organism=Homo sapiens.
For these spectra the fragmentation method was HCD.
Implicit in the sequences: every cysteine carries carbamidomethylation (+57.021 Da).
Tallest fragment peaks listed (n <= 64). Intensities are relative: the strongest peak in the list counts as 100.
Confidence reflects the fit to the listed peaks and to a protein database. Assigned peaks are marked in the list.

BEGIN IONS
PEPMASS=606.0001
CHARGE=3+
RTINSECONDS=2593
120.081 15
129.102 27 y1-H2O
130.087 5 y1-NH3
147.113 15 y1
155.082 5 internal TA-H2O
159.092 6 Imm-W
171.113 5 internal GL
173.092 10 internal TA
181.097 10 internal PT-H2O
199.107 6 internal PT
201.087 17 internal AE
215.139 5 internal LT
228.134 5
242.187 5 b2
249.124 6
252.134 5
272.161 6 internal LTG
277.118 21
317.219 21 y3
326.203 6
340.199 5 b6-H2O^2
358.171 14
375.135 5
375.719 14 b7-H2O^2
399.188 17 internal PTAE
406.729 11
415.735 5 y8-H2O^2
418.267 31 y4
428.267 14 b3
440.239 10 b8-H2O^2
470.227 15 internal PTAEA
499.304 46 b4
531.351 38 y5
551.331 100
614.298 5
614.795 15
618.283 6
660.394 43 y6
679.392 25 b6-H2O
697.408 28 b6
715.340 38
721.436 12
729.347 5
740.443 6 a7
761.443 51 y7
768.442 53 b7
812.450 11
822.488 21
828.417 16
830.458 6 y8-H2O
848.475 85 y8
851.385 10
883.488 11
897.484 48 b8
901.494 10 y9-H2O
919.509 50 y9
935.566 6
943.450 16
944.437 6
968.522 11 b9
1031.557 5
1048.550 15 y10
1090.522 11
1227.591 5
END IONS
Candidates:
#1 KIWAPTAEASTELTGLK: 0.99
PTMs: none | Molecular formula: C82H134N20O26 | Precursor mass error: +0.4 ppm | Matched intensity: 66% | Protein match: DDB1- and CUL4-associated factor 8 (DCAF8, Q5TAQ9) | Residues: 503-519 | Taxon: Homo sapiens | Measured neutral mass: 1814.978 Da